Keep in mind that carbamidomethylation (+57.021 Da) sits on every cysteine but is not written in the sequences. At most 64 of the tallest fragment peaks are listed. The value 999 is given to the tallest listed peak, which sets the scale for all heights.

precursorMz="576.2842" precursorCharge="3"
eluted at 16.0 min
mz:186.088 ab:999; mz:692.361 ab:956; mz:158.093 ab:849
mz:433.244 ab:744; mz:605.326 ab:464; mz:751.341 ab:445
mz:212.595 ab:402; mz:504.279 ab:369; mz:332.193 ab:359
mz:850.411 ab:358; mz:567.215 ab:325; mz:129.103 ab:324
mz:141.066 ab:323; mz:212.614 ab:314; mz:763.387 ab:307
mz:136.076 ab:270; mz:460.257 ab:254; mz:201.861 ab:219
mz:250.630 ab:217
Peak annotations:
y1-H2O: 129.10
a2: 158.09
b2: 186.09
y3: 332.19
y4: 433.24
y5: 504.28
b5: 567.22
y6: 605.33
y7: 692.36
b7: 751.34
y8: 763.39
b8: 850.41
Sequence: NADEHIAVNASTATGQK
Chance of being right: 99%
Also possible: none close
Modifications: none
Error: +1.5 ppm
Explained intensity: 76%
Backbone bonds with an ion: 10 of 16
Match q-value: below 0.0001
Stretches of unproven order: N1-A2, D3-H5, I6-A7, G15-K17

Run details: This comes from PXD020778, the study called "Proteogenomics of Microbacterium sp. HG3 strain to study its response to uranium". The sample comes from Microbacterium sp. Conditions of this sample: strain: HG3. The enzyme used for digestion was trypsin. Measured on Q Exactive HF.